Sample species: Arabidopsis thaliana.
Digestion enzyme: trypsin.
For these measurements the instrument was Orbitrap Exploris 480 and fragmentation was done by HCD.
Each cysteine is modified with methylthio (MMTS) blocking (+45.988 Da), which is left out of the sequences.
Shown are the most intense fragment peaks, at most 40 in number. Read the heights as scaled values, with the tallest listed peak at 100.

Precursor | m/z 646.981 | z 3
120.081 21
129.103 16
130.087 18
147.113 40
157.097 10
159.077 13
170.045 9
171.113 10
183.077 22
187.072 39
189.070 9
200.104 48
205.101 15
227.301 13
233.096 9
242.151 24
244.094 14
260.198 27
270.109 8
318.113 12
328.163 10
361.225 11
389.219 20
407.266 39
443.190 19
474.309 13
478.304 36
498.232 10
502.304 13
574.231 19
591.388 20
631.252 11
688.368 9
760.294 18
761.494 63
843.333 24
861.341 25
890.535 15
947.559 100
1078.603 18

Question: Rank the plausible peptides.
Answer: AQQDMGETMGELGLAFIK
Certainty: very high, 99%

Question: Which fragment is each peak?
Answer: 120.081: F immonium | 129.103: y1-H2O | 130.087: y1-NH3 | 147.113: y1 | 159.077: int(GE-CO) | 171.113: int(LG) | 183.077: b2-NH3 | 187.072: int(GE) | 189.070: int(MG) | 200.104: b2 | 205.101: int(TM-CO) | 233.096: int(TM) | 242.151: int(GLA) | 244.094: int(QD) | 260.198: y2 | 318.113: int(MGE) | 328.163: b3 | 389.219: int(GLAF) | 407.266: y3 | 443.190: b4 | 478.304: y4 | 574.231: b5 | 591.388: y5 | 631.252: b6 | 760.294: b7 | 761.494: y7 | 843.333: b8-H2O | 861.341: b8 | 890.535: y8 | 947.559: y9 | 1078.603: y10

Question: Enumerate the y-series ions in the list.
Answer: y1, y2, y3, y4, y5, y7, y8, y9 and y10.

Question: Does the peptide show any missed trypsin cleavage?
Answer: There are none.

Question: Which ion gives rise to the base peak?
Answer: Peak at m/z 947.559, assigned y9: the last 9 residues (GELGLAFIK), charge 1+.